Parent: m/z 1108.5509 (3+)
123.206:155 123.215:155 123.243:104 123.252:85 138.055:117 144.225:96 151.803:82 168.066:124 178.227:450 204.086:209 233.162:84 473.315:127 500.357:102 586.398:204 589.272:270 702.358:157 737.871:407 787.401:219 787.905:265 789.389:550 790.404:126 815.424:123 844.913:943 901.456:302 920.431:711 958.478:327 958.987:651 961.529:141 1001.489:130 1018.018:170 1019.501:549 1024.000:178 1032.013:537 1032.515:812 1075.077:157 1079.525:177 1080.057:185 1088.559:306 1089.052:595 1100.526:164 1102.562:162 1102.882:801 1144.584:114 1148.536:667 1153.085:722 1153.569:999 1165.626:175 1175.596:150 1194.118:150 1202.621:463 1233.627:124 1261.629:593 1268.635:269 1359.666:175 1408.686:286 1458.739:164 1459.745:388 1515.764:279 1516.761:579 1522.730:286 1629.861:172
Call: GRFPLYNLGFGHDVDLNFLEVMSLENNGR, probability 0.99
Modifications: none; Formula: C149H223N41O44S; Calculated monoisotopic mass: 3322.6193 Da; Precursor error: +3.5 ppm; Explained intensity: 72%; Bond coverage: 15 of 28; Observed mass: 3322.631 Da; Residues whose order the peaks leave open: G1-L8, G11-D13, E25-R29
Assignments: 1153.569 y(20)^2+; 844.913 b(15)^2+; 1032.515 b(18)^2+ isotope; 1102.882 precursor-17^3+; 1153.085 b(20)^2+; 920.431 y(8); 1148.536 y(10); 958.987 b(17)^2+ isotope; 1089.052 b(19)^2+ isotope; 1261.629 y(11); 789.389 y(7); 1019.501 y(9); 1032.013 b(18)^2+; 1202.621 b(21)^2+; 737.871 b(13)^2+; 958.478 b(17)^2+; 1088.559 b(19)^2+; 901.456 b(16)^2+; 1408.686 y(12); 1522.730 y(13); 589.272 y(5); 787.905 b(14)^2+ isotope; 787.401 b(14)^2+; 1080.057 b(19)-17^2+; 1359.666 b(24)-17^2+; 1165.626 b(10); 1102.562 precursor-18^3+; 702.358 y(6); 1194.118 b(21)-17^2+; 961.529 b(8); 1001.489 y(9)-18; 1144.584 b(20)-17^2+

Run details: Protease used: trypsin. Which instrument and fragmentation? Orbitrap Fusion Lumos and HCD.